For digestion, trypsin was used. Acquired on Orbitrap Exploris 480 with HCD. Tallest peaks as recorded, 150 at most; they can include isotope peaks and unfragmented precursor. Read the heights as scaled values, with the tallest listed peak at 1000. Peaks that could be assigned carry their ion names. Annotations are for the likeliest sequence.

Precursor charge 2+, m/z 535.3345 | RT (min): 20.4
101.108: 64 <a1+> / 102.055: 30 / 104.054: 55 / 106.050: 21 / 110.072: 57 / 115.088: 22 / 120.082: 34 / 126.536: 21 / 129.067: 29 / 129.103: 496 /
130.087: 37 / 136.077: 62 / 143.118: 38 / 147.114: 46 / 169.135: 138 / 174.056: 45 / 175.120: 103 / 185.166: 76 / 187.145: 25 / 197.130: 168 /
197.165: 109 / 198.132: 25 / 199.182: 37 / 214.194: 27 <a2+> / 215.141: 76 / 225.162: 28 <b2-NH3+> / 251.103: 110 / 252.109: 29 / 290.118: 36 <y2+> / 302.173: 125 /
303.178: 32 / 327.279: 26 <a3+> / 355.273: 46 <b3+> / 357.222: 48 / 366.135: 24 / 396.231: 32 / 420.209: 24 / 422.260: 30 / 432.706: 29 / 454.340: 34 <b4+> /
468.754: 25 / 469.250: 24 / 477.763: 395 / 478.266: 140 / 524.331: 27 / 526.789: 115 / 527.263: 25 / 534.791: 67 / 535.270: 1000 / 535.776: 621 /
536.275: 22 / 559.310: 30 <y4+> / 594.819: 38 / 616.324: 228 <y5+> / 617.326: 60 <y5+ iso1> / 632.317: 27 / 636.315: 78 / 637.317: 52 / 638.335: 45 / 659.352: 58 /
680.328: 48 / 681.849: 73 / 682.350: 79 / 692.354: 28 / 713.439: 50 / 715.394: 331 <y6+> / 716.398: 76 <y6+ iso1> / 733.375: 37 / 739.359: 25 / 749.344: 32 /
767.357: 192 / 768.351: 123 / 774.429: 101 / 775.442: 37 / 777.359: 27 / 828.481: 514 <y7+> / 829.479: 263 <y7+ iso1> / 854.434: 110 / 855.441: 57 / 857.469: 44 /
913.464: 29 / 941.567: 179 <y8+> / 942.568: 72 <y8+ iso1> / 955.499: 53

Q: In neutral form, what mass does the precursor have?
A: 1068.654 Da, the result of (m/z minus 1.00728) times 2.

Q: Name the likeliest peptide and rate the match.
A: {"KIIVGLRPC(pam)": "99%"}